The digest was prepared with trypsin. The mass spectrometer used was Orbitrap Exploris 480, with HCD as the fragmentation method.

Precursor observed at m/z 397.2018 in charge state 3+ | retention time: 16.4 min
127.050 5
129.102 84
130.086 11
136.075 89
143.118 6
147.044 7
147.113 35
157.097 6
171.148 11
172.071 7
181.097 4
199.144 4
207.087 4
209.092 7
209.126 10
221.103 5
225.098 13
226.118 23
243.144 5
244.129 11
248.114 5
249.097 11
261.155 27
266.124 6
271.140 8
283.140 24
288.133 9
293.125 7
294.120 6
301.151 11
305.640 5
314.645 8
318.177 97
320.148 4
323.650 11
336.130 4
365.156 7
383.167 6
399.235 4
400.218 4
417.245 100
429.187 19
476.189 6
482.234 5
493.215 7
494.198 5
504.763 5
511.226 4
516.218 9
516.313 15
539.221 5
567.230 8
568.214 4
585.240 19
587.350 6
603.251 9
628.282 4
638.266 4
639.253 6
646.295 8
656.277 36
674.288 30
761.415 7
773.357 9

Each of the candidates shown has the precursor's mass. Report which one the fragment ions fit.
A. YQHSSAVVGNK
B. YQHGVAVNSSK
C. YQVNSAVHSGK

Answer: A
Looking at matched b and y ions, we get 13 for A, 3 for B and 1 for C.

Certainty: firm, 99%
Fragment ions: 147.113 is y1, 261.155 is y2, 318.177 is y3, 417.245 is y4, 209.126 is y4^2+, 516.313 is y5, 587.350 is y6, 761.415 is y8, 429.187 is b3, 516.218 is b4, 603.251 is b5, 674.288 is b6, 773.357 is b7, 129.102 is y1-H2O, 130.086 is y1-NH3, 243.144 is y2-H2O, 244.129 is y2-NH3, 301.151 is y3-NH3, 399.235 is y4-H2O, 400.218 is y4-NH3, 504.763 is y10-H2O^2+, 585.240 is b5-H2O, 293.125 is b5-H2O^2+, 656.277 is b6-H2O, 646.295 is a6, 157.097 is int. VG, 171.148 is int. VV-CO, 172.071 is int. GN, 199.144 is int. VV, 207.087 is int. HS-H2O, 225.098 is int. HS, 266.124 is int. QH, 271.140 is int. VGN, 383.167 is int. HSSA, 136.075 is immonium Y